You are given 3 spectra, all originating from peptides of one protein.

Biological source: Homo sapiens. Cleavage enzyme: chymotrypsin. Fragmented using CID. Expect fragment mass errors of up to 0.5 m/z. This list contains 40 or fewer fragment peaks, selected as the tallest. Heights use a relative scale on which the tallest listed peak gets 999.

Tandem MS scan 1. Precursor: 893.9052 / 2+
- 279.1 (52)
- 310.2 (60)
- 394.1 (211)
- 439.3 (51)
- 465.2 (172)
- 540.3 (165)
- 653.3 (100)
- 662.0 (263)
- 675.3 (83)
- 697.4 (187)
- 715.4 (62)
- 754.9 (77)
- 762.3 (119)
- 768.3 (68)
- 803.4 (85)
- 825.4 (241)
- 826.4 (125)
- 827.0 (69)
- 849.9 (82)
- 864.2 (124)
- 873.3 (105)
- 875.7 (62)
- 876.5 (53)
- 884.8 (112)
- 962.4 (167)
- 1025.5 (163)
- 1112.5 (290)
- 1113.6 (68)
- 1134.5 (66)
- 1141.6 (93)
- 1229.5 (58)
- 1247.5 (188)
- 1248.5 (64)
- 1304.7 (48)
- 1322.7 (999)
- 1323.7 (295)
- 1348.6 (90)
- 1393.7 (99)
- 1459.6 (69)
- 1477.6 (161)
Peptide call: DYDAPLSEAGDLTEKY, 99%
What each peak is: 310.2 (y2); 439.3 (y3); 540.3 (y4); 653.3 (y5); 768.3 (y6); 825.4 (y7); 1025.5 (y9); 1112.5 (y10); 1322.7 (y12); 662.0 (y12²⁺); 1393.7 (y13); 697.4 (y13²⁺); 754.9 (y14²⁺); 279.1 (b2); 394.1 (b3); 465.2 (b4); 675.3 (b6); 762.3 (b7); 962.4 (b9); 1134.5 (b11); 1247.5 (b12); 1348.6 (b13); 1477.6 (b14); 803.4 (b15²⁺); 1304.7 (y12-H2O); 873.3 (b8-H2O); 1229.5 (b12-H2O); 1459.6 (b14-H2O); 884.8 (precursor-H2O²⁺); 826.4 (y7 isotope); 1113.6 (y10 isotope); 1248.5 (b12 isotope); 1323.7 (y12 isotope)

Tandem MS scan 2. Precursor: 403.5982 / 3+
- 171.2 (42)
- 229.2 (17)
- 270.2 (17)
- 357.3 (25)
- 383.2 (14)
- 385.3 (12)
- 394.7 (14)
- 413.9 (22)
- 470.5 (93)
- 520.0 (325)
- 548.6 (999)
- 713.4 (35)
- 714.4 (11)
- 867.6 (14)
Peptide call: LGVLLPKMKPL, 99%
What each peak is: 229.2 (y2); 713.4 (y6); 413.9 (y7²⁺); 470.5 (y8²⁺); 520.0 (y9²⁺); 548.6 (y10²⁺); 171.2 (b2); 270.2 (b3); 714.4 (y6 isotope)

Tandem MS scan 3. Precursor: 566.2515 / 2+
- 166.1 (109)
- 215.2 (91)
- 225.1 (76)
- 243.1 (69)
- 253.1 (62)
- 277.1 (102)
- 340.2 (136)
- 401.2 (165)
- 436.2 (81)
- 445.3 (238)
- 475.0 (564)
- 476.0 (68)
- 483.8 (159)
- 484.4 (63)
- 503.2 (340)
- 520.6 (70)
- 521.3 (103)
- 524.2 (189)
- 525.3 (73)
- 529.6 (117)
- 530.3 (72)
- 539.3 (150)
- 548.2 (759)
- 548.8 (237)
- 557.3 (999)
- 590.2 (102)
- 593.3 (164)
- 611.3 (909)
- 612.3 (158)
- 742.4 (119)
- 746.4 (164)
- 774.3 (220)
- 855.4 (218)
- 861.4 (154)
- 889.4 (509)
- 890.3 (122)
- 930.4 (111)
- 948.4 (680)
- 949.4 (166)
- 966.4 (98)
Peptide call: EIDYSRDSF, 99%
What each peak is: 166.1 (y1); 253.1 (y2); 524.2 (y4); 611.3 (y5); 774.3 (y6); 889.4 (y7); 445.3 (y7²⁺); 243.1 (b2); 521.3 (b4); 966.4 (b8); 483.8 (b8²⁺); 593.3 (y5-H2O); 225.1 (b2-H2O); 340.2 (b3-H2O); 503.2 (b4-H2O); 590.2 (b5-H2O); 746.4 (b6-H2O); 861.4 (b7-H2O); 948.4 (b8-H2O); 215.2 (a2); 557.3 (precursor-H2O²⁺); 525.3 (y4 isotope); 612.3 (y5 isotope); 890.3 (y7 isotope)

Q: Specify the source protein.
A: Beta-galactosidase (GLB1, P16278).

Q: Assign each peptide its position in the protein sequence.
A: EIDYSRDSF (33-41), LGVLLPKMKPL (162-172), DYDAPLSEAGDLTEKY (332-347).

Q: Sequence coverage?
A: Coverage 5% (36/677 residues).